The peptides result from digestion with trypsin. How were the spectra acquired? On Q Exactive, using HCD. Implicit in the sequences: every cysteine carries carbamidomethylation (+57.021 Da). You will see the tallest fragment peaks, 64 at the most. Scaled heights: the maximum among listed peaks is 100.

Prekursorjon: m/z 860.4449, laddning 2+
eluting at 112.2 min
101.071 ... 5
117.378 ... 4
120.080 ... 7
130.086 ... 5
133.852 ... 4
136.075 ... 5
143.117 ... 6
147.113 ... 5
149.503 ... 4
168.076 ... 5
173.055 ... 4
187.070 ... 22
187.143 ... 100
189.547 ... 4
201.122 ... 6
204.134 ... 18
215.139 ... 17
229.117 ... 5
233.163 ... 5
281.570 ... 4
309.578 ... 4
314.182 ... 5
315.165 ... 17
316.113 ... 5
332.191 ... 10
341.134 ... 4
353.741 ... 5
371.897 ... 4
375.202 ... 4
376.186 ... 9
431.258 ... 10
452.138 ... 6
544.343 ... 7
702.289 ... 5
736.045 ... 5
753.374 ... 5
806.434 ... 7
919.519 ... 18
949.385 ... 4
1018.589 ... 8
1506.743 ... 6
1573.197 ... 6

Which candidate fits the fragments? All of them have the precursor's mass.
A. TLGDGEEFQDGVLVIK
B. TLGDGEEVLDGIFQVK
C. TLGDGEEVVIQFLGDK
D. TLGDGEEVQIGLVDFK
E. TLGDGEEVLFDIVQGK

E.

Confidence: very high
Peak labels: 187.143 -> a2 | 187.070 -> internal GE | 204.134 -> y2 | 919.519 -> y8 | 315.165 -> y3-NH3 | 215.139 -> b2 | 431.258 -> y4 | 332.191 -> y3 | 376.186 -> internal LFD | 1018.589 -> y9 | 120.080 -> imm. F | 544.343 -> y5 | 806.434 -> y7 | 201.122 -> internal EV-CO | 229.117 -> internal EV | 130.086 -> y1-NH3 | 101.071 -> imm. Q | 314.182 -> y3-H2O | 753.374 -> y14++ | 702.289 -> b7 | 147.113 -> y1 | 316.113 -> internal GEE | 173.055 -> internal GD